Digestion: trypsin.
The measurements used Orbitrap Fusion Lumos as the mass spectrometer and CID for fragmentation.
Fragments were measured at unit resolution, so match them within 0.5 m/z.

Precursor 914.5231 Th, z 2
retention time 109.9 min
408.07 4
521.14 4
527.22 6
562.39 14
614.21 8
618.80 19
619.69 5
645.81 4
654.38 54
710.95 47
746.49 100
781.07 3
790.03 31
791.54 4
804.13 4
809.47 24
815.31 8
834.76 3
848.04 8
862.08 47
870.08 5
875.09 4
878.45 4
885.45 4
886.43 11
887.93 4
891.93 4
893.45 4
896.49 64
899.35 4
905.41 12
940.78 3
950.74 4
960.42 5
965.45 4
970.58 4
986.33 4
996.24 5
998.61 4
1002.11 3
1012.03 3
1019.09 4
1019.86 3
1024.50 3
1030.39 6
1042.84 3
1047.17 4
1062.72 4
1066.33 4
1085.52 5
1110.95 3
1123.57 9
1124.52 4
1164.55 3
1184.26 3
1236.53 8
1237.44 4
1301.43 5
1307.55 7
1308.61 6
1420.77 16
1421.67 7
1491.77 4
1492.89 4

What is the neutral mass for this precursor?
1827.032 Da, i.e. (m/z − 1.00728) × 2.

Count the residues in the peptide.
The peptide is 17 residues long.

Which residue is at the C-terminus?
That is serine (S).

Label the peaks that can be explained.
y5 (408.07), y6 +L (521.14), y14 (1301.43), b3 +(tmt)-LAL (527.22), b4 +S (614.21), b7 +PNA (896.49), b8 +Q (1024.50), b9 +V (1123.57), b10 +L (1236.53), b11 +A (1307.55), b12 +L (1420.77), b13 +A (1491.77), y11-NH3 (986.33), b7-H2O (878.45), p-H2O 2+ (905.41), b9 M+1 (1124.52), b10 M+1 (1237.44), b11 M+1 (1308.61), b12 M+1 (1421.67), b13 M+1 (1492.89)

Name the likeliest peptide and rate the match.
  (tmt)-LALSPNAQVLALASGSS - 99%

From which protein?
Transducin beta-like protein 2 (TBL2, Q9Y4P3), residues 337 to 353.